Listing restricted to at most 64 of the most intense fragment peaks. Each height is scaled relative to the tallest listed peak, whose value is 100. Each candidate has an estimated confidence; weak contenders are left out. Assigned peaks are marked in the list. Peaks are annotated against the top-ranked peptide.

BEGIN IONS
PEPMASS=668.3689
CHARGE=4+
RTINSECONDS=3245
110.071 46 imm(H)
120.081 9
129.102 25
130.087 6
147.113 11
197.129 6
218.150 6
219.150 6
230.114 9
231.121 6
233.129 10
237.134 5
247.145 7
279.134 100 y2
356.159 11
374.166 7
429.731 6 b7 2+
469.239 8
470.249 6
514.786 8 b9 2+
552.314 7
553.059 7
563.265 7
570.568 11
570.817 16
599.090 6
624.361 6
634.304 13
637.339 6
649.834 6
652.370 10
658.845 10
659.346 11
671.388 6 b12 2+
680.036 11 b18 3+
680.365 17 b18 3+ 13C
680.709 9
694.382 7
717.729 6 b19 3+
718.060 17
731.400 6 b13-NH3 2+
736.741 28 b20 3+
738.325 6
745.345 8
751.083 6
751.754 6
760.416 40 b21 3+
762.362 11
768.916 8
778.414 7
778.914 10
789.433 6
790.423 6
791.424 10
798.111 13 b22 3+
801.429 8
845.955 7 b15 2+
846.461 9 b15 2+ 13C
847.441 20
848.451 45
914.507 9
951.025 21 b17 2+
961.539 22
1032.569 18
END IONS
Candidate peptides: {"KHVHQIDAVLLSHPDPLHLGALPY": "75%"}
Observed mass: 2669.446 Da

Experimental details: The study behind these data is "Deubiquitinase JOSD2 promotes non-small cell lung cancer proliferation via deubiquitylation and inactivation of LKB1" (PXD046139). In terms of species, the sample is from Homo sapiens. Recorded for this sample: material: cell lysate affinity pull-down. The protein sample was treated with trypsin for digestion. Instrument: Q Exactive Plus (fragmentation by HCD).